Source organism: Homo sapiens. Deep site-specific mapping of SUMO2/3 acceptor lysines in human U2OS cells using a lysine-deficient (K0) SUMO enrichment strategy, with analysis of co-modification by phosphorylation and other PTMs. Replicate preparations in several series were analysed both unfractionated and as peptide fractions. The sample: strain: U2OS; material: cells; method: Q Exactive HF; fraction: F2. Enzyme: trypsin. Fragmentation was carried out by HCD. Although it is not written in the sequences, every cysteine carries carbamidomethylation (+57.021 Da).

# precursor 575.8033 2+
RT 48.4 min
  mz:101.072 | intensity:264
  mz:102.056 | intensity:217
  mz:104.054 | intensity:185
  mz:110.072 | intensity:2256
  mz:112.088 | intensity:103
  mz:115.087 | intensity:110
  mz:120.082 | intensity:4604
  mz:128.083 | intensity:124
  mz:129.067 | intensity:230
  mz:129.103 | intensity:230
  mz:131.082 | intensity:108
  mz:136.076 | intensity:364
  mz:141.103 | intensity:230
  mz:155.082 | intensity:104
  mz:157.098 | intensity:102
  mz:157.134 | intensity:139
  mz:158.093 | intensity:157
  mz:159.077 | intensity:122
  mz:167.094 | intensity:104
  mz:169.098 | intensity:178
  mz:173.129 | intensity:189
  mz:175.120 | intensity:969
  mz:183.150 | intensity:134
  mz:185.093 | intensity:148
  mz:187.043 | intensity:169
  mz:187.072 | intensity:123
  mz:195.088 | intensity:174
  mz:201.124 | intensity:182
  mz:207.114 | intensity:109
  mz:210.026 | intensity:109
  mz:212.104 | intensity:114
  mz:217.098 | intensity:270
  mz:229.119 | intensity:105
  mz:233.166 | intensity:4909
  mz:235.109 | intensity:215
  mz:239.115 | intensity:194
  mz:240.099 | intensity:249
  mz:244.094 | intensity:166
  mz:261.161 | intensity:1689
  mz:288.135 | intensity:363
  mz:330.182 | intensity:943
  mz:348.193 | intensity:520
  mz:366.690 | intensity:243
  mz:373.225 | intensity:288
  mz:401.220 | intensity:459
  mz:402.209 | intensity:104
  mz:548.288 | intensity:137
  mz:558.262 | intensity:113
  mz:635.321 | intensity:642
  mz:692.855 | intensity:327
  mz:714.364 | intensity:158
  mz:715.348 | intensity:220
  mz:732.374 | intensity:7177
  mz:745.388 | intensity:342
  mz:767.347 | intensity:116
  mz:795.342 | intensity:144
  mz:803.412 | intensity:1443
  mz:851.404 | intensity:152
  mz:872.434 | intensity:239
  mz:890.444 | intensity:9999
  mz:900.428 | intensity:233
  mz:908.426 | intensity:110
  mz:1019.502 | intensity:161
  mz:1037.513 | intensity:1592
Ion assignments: immonium E = 102.056; immonium M = 104.054; immonium R-NH3 = 112.088; immonium F = 120.082; internal-SA-CO = 131.082; internal-AP-CO = 141.103; internal-PS-CO = 157.098; y1-NH3 = 158.093; internal-SA = 159.077; internal-AP = 169.098; y1 = 175.120; internal-PS = 185.093; internal-FS-CO = 207.114; internal-FS-H2O = 217.098; a2 = 233.166; internal-FS = 235.109; b2 = 261.161; b3-H2O = 330.182; b3 = 348.193; y6(2+) = 366.690; b4-H2O = 401.220; y7(2+) = 402.209; y4 = 548.288; internal-PSMLE = 558.262; y5 = 635.321; y6-H2O = 714.364; y6-NH3 = 715.348; y6 = 732.374; y7 = 803.412; y8-H2O = 872.434; y8 = 890.444; y9-H2O = 1019.502; y9 = 1037.513
Call: IFSAPSMLER (prob. 0.99)
Molecular formula: C51H83N13O15S | Share of listed intensity explained: 83% | Source protein: Zinc finger and BTB domain-containing protein 40 (ZBTB40, Q9NUA8) | Residues: 986-995 | Precursor neutral mass: 1149.592 Da | Order taken from the database: M7-E9